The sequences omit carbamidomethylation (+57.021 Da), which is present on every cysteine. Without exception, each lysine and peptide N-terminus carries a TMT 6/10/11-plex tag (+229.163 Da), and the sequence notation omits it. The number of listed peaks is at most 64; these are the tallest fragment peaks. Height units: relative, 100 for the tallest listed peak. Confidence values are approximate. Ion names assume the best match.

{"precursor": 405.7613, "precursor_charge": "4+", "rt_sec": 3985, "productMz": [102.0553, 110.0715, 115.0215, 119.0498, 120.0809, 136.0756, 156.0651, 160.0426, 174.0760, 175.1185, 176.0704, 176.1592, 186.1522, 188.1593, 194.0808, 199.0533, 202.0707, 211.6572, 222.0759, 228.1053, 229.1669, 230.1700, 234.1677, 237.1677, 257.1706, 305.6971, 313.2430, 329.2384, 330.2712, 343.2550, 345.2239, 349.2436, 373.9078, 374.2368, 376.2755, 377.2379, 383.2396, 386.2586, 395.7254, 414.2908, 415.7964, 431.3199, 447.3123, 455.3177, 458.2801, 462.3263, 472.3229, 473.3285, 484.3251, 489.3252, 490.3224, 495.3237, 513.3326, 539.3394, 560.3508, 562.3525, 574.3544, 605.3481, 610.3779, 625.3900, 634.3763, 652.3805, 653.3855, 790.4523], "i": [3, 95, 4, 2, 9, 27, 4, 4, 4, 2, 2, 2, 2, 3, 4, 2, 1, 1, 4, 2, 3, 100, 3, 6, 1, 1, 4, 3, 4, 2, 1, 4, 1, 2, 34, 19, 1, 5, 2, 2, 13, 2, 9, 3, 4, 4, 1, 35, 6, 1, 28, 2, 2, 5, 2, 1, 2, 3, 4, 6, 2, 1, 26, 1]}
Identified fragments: 376.28 (y1 +K), 473.33 (y2 +P), 237.17 (y2^2), 415.80 (y3^2 +K), 484.33 (y4^2 +H), 377.24 (b1 +F), 490.32 (b2 +L), 653.39 (b3 +Y), 395.73 (b4^2 +H), 574.35 (b5^2 +K), 383.24 (b5^3), 455.32 (y2-H2O), 349.24 (a1), 462.33 (a2), 625.39 (a3), 495.32 (internal HK), 110.07 (immonium H), 120.08 (immonium F), 136.08 (immonium Y), 230.17 (intact tag)
Peptide candidates: {"FLYHKPK": "99%"}
Modified residues: only the fixed ones
Molecular formula: C71[13C]12H129N14[15N]3O15
Error: -0.4 ppm
Matched intensity: 78%
Cleavages seen: 6 of 6
Order not fixed by the main ion series: none

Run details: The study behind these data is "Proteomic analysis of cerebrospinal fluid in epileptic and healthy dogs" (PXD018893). Taxonomy: Canis lupus familiaris. The sample: material: cerebrospinal fluid. Proteolytic enzyme: trypsin. Acquisition was done on Q Exactive Plus.